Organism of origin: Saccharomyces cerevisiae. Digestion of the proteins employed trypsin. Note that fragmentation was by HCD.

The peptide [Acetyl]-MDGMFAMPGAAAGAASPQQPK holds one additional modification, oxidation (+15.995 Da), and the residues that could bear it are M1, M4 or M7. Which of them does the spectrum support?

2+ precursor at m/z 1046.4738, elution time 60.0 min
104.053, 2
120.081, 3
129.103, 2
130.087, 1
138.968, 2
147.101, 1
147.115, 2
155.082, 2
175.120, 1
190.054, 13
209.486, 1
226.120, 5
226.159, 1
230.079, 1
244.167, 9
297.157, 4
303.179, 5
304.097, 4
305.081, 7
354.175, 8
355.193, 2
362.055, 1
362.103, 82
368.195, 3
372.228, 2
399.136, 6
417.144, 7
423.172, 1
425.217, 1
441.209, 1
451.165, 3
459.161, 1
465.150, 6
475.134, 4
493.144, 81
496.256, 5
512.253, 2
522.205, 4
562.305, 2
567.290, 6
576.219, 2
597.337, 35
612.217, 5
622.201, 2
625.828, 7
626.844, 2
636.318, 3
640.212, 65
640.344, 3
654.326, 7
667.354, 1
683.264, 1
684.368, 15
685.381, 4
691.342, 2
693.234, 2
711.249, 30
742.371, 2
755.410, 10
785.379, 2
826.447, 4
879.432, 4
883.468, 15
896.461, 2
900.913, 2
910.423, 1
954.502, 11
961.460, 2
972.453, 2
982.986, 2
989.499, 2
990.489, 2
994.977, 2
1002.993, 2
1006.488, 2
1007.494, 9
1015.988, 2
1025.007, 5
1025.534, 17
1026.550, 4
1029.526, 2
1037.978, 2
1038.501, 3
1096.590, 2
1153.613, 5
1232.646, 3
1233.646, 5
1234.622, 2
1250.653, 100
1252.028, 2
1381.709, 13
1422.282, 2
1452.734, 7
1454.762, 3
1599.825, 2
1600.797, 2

The position is M1, as in [Acetyl]-M[Oxidation]DGMFAMPGAAAGAASPQQPK. The ions b1 at 190.054, b2 at 305.081 and b3 at 362.103 fit M1 and not M4. Modification at M1 explains b3 at 362.103, b4 at 493.144 and b5 at 640.212; modification at M7 does not.

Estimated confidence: firm
Explained peaks:
immonium M	104.053
immonium F	120.081
y1-H2O	129.103
y1-NH3	130.087
y1	147.115
int PG	155.082
b1	190.054
int PQ	226.120
y2	244.167
int PGAA	297.157
int DGM	304.097
b2	305.081
b3	362.103
int PGAAA	368.195
y3	372.228
int PGAAAG	425.217
int SPQQ	441.209
int DGMF	451.165
a4	465.150
b4-H2O	475.134
b4	493.144
b5-CH4SO	576.219
y5	597.337
a5	612.217
b5-H2O	622.201
y14²⁺	625.828
b5	640.212
y6-NH3	667.354
y6	684.368
y15²⁺	691.342
b6-H2O	693.234
b6	711.249
y7	755.410
y8	826.447
y9	883.468
y10	954.502
y11	1025.534
y12	1096.590
y13	1153.613
y14-H2O	1232.646
y14	1250.653
y15	1381.709
y16	1452.734